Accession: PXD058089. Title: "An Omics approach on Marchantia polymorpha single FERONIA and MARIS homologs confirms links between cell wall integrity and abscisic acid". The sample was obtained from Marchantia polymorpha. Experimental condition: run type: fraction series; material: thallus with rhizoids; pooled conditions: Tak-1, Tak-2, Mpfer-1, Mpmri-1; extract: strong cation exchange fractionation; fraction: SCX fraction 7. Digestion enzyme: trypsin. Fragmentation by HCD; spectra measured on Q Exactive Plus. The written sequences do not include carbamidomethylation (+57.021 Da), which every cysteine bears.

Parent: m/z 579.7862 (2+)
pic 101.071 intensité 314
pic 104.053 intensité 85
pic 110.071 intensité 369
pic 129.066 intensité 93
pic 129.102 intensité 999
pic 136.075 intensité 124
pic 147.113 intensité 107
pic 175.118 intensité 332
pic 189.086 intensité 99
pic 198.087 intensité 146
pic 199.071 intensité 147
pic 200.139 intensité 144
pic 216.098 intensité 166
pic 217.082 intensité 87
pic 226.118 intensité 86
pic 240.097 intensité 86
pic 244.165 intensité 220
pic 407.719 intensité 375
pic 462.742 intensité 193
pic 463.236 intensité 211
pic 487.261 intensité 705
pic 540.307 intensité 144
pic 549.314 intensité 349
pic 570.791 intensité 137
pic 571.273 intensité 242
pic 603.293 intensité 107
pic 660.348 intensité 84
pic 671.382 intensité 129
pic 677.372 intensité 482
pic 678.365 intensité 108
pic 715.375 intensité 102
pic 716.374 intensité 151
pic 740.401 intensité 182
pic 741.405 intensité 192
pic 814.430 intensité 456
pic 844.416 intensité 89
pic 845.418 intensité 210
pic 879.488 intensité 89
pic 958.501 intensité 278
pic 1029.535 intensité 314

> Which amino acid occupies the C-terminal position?
R, that is, arginine.

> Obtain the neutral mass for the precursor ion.
That works out to 1157.558 Da: (m/z − 1.00728) × 2.

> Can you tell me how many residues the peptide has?
Residue count: 9.

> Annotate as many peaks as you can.
ion	m/z
y(1) +R	175.118
y(4) +FNL	549.314
y(5) +Q	677.372
y(6) +H	814.430
y(6)++	407.719
b(2) +DT	217.082
y(5)-NH3	660.348
y(7)-NH3++	463.236
b(2)-H2O	199.071
a(2)	189.086
precursor-NH3++	571.273
immonium Q	101.071
immonium H	110.071

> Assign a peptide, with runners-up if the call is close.
DTQHQFNLR
Estimated confidence: 99%
Could also be: none in contention

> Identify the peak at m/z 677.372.
The annotation at m/z 677.372 is y(5), which stands for the last 5 residues (QFNLR), charge 1+.